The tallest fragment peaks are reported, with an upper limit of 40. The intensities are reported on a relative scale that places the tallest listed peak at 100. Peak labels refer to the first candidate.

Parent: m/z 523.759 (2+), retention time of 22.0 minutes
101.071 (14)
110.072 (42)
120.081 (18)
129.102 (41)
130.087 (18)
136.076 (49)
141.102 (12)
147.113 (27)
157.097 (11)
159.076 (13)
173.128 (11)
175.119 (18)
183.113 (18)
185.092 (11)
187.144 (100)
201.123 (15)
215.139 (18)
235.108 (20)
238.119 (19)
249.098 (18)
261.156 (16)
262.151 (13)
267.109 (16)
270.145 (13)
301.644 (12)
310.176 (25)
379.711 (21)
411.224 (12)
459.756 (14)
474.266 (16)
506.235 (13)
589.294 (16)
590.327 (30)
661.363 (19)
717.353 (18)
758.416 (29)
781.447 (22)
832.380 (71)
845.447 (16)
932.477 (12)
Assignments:
175.12,y1+
474.27,y4+
589.29,y5+
717.35,y6+
832.38,y7+
215.14,b2+
187.14,a2+
101.07,Imm-Q
Candidate: TLDQDLEGR [99%]
Share of listed intensity explained: 30%; Backbone bonds with an ion: 5 of 8; Measured neutral mass: 1045.503 Da; Order not fixed by the main ion series: T1-L2, L6-G8
Probably co-isolated: LSSPATLNSR (2+), giving b2+ 201.12, y2+ 262.15, y5+ 590.33, y6+ 661.36, y7+ 758.42, y8+ 845.45, y9+ 932.48

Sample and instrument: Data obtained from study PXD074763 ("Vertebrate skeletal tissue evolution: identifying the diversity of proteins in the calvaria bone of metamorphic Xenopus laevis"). The material is from Xenopus laevis. Conditions of this sample: material: calvaria bone (frontoparietal); time: stage NF60 (metamorphic tadpole). For digestion, trypsin was used. Fragmentation was carried out by HCD, with Q Exactive HF-X as the instrument.